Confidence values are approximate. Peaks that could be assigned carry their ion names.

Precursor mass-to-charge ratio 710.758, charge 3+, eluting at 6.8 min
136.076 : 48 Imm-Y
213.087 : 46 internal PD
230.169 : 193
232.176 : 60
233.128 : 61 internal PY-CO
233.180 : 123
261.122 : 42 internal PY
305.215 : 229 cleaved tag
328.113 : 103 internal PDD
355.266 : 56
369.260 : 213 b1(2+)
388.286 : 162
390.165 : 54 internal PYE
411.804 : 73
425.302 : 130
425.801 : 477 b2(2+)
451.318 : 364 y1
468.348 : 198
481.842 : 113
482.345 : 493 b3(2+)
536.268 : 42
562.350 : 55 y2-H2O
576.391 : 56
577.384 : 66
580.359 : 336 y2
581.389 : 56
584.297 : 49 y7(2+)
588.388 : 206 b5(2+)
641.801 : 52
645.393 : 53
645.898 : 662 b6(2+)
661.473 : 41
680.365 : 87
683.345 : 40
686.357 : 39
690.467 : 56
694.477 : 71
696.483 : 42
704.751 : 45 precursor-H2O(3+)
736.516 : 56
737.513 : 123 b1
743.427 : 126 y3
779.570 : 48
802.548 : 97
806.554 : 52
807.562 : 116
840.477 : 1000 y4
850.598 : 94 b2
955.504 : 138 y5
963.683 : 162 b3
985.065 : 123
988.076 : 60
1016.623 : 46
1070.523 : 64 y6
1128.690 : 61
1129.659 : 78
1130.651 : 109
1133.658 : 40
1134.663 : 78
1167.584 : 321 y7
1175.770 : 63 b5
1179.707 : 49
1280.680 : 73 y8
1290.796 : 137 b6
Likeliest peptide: [+304.2071]-K[+304.2071]LLPDDPYEK[+304.2071]
Match probability: 99%
Also possible: none found
Monoisotopic mass: 2129.2554 Da
Share of listed intensity explained: 67%
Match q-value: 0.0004
Protein match: Glutathione S-transferase omega-1 (GSTO1, P78417)
Taxon: Homo sapiens

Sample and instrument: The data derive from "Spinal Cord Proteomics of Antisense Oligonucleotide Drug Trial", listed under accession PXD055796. Source species: Homo sapiens. Recorded for this sample: run type: fraction series; material: spinal cord tissue; extract: high-pH reversed-phase peptide fraction; fraction: 05. Digest: trypsin. Acquisition details: instrument Orbitrap Astral, fragmentation HCD.